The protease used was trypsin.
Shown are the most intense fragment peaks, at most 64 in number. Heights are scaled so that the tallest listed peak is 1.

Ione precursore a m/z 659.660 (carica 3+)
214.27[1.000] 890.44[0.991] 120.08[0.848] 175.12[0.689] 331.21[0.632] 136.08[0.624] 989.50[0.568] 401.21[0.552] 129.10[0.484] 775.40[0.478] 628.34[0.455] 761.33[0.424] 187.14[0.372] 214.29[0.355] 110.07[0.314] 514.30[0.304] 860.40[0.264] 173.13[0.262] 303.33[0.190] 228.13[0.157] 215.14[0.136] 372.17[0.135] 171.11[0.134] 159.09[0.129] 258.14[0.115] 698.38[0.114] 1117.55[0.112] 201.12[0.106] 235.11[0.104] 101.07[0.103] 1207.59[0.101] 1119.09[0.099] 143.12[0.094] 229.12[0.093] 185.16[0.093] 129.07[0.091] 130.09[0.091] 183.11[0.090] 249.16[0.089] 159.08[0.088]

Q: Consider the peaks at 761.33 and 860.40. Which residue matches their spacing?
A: Gap 99.07: valine (V), residue mass 99.07.

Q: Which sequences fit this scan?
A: KWQC(cam)GTVQVDFNLPER, probability 99%

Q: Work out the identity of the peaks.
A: [(175.12, "y1"), (401.21, "y3"), (514.30, "y4"), (628.34, "y5"), (775.40, "y6"), (890.44, "y7"), (989.50, "y8"), (1117.55, "y9"), (761.33, "b6"), (860.40, "b7"), (372.17, "b6-H2O^2+"), (159.08, "GT internal"), (173.13, "TV-CO internal"), (183.11, "TV-H2O internal"), (201.12, "TV internal"), (228.13, "VQ internal"), (258.14, "GTV internal"), (101.07, "Q immonium"), (120.08, "F immonium"), (159.09, "W immonium")]

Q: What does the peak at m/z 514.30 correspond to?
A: The identity of the m/z 514.30 peak is y4: the last 4 residues (LPER), charge 1+.